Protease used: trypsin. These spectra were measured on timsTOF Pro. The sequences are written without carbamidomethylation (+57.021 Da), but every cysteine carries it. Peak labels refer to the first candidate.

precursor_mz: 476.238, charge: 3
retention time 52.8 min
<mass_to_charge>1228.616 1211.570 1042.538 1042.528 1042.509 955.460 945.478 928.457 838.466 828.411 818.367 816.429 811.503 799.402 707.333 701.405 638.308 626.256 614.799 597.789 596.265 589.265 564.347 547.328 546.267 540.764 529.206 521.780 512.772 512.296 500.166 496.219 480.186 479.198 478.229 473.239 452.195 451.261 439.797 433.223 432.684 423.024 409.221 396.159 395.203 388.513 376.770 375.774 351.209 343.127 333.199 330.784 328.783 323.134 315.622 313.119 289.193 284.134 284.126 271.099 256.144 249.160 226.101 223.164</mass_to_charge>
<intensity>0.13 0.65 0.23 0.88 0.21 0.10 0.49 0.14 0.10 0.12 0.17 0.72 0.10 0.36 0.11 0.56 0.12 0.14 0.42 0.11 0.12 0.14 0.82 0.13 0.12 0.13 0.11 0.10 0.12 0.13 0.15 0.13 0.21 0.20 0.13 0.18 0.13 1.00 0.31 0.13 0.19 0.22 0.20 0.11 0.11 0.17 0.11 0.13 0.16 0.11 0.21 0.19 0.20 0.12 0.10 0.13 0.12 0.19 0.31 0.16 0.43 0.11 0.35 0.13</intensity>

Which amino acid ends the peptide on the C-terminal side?
R (arginine).

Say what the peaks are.
451.261: y3 | 564.347: y4 | 701.405: y5 | 351.209: y5++ | 816.429: y6 | 945.478: y7 | 473.239: y7++ | 1042.528: y8 | 521.780: y8++ | 1228.616: y9 | 614.799: y9++ | 547.328: y4-NH3 | 799.402: y6-NH3 | 928.457: y7-NH3 | 512.772: y8-H2O++ | 1211.570: y9-NH3

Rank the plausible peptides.
TPWPEDHIYLR [0.99]

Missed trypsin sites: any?
None were missed.

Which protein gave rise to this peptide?
NLR family pyrin domain containing 13 (NLRP13, G3MYV6), residues 143 to 153.

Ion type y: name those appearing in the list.
y3, y4, y5, y6, y7, y8 and y9.

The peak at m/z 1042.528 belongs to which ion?
That's y8 at m/z 1042.528, in other words the last 8 residues (PEDHIYLR), charge 1+.